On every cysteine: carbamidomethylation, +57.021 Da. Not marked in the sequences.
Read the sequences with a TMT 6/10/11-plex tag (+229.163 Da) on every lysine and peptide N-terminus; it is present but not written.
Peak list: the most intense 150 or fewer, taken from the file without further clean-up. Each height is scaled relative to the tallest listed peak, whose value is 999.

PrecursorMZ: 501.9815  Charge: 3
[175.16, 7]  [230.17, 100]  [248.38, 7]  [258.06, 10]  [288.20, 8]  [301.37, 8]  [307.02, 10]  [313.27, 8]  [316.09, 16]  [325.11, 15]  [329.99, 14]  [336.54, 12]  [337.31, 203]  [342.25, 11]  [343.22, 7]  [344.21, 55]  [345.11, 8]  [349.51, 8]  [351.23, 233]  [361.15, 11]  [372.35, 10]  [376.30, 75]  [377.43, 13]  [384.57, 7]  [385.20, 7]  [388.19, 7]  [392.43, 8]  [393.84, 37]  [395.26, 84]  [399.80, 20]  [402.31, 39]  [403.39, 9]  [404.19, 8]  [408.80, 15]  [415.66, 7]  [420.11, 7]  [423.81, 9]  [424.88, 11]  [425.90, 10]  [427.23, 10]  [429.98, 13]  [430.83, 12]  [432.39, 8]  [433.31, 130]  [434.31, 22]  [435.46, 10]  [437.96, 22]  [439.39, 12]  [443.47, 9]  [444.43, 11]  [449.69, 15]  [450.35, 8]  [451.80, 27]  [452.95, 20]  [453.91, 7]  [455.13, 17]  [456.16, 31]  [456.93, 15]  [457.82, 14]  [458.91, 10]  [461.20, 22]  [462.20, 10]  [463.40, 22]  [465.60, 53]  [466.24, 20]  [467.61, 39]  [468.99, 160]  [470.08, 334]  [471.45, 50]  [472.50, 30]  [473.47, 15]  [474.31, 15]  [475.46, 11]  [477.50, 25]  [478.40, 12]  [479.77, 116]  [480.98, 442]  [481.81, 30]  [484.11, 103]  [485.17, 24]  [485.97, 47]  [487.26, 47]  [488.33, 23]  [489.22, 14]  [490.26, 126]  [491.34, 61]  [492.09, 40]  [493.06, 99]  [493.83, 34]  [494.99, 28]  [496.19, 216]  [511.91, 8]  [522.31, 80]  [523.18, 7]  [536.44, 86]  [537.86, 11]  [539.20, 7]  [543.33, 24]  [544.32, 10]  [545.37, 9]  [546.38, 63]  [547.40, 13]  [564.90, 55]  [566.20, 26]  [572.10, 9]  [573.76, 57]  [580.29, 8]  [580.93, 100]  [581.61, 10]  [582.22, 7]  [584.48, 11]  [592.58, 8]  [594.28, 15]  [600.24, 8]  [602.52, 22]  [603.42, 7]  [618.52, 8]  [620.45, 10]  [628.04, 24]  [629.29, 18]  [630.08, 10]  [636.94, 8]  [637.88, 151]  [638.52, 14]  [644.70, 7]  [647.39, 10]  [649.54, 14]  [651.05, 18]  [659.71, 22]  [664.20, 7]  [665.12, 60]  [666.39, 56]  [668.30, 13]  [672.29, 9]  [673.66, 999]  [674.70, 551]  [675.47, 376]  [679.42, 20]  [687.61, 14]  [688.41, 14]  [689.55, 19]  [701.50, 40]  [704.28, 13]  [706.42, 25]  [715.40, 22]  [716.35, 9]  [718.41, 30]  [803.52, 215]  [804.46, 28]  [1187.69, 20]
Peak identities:
376.30  y1+ +K
433.31  y2+ +G
546.38  y3+ +I
706.42  y4+ +C
803.52  y5+ +P
402.31  y5++
580.93  y6++ +K
344.21  b1+ +N
701.50  b2+ +K
351.23  b2++
479.77  b4++ +PC
536.44  b5++ +I
564.90  b6++ +G
673.66  a2+
496.19  prec-H2O+++
377.43  y1+ M+1
434.31  y2+ M+1
547.40  y3+ M+1
804.46  y5+ M+1
Top hit: NKPCIGK, probability 0.99
PTMs: only the fixed ones | Formula: C58[13C]12H121N14[15N]3O16S | Monoisotopic mass: 1502.9212 Da | Error: +1.0 ppm | Bond coverage: 6 of 6 | Species: Homo sapiens

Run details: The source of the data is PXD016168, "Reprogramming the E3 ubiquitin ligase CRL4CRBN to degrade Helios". Origin (species): Homo sapiens. Sample conditions: run type: fraction series; strain: Jurkat; material: cells; health: T-cell acute lymphoblastic leukemia cell line; time: 4 hours; tmt channels: vehicle (DMSO) x3, ALV1 1 µM, ALV2 1 µM; fraction: 9. Digestion: trypsin. Instrument used: Orbitrap Fusion Lumos. Fragmentation used: CID. Fragment m/z values are accurate only to about 0.5.